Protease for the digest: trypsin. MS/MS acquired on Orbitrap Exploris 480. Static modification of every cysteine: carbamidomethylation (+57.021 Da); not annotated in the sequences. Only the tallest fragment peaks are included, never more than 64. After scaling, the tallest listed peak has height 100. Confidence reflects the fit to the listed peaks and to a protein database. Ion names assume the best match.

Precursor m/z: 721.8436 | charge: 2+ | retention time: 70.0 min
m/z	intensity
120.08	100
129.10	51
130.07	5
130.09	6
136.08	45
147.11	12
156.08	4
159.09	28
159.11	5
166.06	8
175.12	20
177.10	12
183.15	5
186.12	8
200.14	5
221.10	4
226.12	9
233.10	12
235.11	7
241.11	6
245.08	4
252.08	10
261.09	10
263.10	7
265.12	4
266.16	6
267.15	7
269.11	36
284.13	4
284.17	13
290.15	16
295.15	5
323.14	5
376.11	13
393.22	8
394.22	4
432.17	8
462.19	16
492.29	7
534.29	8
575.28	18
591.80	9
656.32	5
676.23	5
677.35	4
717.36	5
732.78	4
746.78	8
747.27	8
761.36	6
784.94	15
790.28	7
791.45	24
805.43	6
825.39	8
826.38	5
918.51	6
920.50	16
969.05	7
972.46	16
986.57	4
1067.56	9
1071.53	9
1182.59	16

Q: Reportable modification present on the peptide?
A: No, none.

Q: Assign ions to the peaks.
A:
| m/z | ion |
|---|---|
| 120.08 | imm(F) |
| 175.12 | y1 |
| 233.10 | a2 |
| 261.09 | b2 |
| 376.11 | b3 |
| 393.22 | y3 |
| 492.29 | y4 |
| 534.29 | y9++ |
| 591.80 | y10++ |
| 656.32 | y11++ |
| 791.45 | y7 |
| 920.50 | y8 |
| 1067.56 | y9 |
| 1182.59 | y10 |

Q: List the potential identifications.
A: MEDFEGNKVFAR
Assignment confidence: 99%
Also possible: n/a

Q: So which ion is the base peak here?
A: Ion: imm(F). m/z: 120.08. Corresponds to the immonium ion of phenylalanine.

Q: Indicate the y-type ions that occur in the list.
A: y1, y3, y4, y7, y8, y9, y10 and y11.

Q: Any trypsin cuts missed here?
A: Missed sites: 1, after K8.

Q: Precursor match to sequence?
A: Computed m/z 721.8403, giving +4.6 ppm error.